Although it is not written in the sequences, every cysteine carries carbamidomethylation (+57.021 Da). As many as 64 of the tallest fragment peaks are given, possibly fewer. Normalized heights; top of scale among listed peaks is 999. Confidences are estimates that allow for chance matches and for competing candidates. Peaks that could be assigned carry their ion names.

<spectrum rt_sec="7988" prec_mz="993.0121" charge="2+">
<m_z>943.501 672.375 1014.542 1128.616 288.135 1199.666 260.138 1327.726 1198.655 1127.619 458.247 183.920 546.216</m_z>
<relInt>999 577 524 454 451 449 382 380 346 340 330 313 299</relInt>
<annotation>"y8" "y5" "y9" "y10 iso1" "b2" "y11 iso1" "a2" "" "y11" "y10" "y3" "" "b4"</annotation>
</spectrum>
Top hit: TWEELQALAGVDLTPWR
Confidence in the match: 99%
Theoretical neutral mass: 1984.0054 Da; Bond coverage: 8 of 16; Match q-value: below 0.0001; Measured neutral mass: 1984.010 Da; Stretches of unproven order: T1-W2, L5-Q6, G10-D12, L13-T14, P15-R17

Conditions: Source organism: Microbacterium sp. Shotgun proteomics of the bacterium Microbacterium sp. Viu2A exposed to 10 µM uranyl nitrate versus an unexposed control. Cells were sampled 30 min, 4 h and 24 h after exposure, and proteins were identified against a database derived from the strain's complete genome. Sample conditions: strain: Viu2A. Protease used: trypsin. Run on Q Exactive HF.